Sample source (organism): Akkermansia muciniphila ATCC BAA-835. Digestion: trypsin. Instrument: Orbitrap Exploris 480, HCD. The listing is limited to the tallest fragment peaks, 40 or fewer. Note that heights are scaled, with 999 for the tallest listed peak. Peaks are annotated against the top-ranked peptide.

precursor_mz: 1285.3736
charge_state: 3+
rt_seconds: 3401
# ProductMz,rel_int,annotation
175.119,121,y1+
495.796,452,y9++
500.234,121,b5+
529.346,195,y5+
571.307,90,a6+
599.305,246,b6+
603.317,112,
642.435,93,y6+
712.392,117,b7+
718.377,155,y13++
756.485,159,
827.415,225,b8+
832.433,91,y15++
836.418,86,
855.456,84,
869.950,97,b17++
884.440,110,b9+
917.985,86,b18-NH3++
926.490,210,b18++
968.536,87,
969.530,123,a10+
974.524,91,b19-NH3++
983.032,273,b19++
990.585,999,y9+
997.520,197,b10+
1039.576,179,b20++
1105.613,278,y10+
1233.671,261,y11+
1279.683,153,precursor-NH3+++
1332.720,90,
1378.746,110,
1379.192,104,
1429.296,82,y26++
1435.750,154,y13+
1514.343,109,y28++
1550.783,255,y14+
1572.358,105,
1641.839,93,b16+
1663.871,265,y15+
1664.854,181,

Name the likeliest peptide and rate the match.
ALGEEVLDGILDKSSNPLLLILDCVQDPHNLGAILR (fairly high)

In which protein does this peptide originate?
RNA methyltransferase, TrmH family, group 3 (Amuc_1080, B2UR21), residues 29 to 64.

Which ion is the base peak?
mz=990.585; ion=y9+; description=the last 9 residues (PHNLGAILR), charge 1+

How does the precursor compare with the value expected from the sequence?
The deviation from the calculated m/z of 1285.3626 is +8.6 ppm.

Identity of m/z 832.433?
The peak at m/z 832.433 is assigned to y15++, which represents the last 15 residues (LDCVQDPHNLGAILR), charge 2+.